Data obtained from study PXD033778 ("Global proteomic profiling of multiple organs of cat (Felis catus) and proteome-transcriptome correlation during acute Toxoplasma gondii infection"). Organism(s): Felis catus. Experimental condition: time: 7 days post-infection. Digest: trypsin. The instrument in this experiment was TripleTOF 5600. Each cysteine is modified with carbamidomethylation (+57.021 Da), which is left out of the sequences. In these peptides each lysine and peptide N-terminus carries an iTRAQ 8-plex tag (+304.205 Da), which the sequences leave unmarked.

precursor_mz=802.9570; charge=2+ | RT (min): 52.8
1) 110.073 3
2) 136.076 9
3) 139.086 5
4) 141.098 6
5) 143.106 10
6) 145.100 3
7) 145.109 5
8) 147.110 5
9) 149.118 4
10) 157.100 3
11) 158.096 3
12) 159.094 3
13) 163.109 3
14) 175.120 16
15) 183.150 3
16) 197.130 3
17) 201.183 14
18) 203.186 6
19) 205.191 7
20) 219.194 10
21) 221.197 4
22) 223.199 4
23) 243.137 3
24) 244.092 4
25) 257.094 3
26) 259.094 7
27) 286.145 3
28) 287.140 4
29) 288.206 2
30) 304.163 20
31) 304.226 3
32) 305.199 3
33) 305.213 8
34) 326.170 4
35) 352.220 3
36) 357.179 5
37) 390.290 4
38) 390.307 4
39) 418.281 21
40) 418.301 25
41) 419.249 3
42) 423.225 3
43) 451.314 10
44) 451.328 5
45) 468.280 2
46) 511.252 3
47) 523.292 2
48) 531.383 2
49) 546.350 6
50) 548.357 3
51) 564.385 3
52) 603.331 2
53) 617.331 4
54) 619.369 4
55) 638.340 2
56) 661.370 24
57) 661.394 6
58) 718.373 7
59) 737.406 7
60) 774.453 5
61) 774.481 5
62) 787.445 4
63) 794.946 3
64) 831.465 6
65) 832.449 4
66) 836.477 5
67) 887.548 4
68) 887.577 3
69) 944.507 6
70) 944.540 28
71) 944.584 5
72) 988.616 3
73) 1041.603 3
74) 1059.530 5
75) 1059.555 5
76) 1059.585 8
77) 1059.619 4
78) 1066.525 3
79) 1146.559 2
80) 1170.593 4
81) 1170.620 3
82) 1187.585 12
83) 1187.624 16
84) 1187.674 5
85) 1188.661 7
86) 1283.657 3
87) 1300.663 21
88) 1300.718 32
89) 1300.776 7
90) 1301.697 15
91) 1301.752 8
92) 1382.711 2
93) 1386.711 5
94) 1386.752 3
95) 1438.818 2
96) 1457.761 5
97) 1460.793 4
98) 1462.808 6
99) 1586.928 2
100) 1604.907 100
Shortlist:
- LQDIITALEER | 0.99
Mods: only the fixed ones
Chemical formula: C63[13C]7H121N18[15N]O23
Precursor mass error: -5.8 ppm
Bonds covered: 9 of 10
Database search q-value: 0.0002
From protein: Inositol 1,4,5-trisphosphate receptor (ITPR3, A0ABI7YNJ1)
Fragment ions:
m/z 175.12: y1
m/z 304.16: y2
m/z 617.33: y5
m/z 718.37: y6
m/z 831.47: y7
m/z 944.54: y8
m/z 1059.56: y9
m/z 1187.62: y10
m/z 418.30: b1
m/z 546.35: b2
m/z 661.39: b3
m/z 774.45: b4
m/z 887.55: b5
m/z 988.62: b6
m/z 1059.62: b7
m/z 1301.75: b9
m/z 287.14: y2-NH3
m/z 1170.59: y10-NH3
m/z 390.31: a1
m/z 1604.91: parent
m/z 357.18: QDI internal
m/z 305.21: cleaved tag